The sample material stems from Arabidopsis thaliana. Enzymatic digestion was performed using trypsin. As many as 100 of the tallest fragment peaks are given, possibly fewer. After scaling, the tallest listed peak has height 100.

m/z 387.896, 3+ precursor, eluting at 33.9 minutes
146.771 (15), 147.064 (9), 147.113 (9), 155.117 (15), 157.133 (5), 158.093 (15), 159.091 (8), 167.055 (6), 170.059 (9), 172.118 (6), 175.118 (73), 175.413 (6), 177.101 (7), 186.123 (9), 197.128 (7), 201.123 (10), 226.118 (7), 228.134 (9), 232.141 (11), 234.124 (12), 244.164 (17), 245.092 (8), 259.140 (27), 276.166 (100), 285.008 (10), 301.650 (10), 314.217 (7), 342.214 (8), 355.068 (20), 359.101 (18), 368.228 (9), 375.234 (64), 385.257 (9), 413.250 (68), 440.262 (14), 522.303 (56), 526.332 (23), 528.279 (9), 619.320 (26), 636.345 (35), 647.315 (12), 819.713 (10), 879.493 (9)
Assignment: (cam)-KGVAINFVTR [0.70]
Neutral mass: 1160.666 Da
What each peak is: y1-NH3 = 158.093, y1 = 175.118, b1 = 186.123, internal VT = 201.123, b2-NH3 = 226.118, internal IN = 228.134, y2-NH3 = 259.140, y2 = 276.166, a3 = 314.217, b3 = 342.214, y3 = 375.234, a4 = 385.257, b4 = 413.250, y4 = 522.303, b5 = 526.332, y5-NH3 = 619.320, y5 = 636.345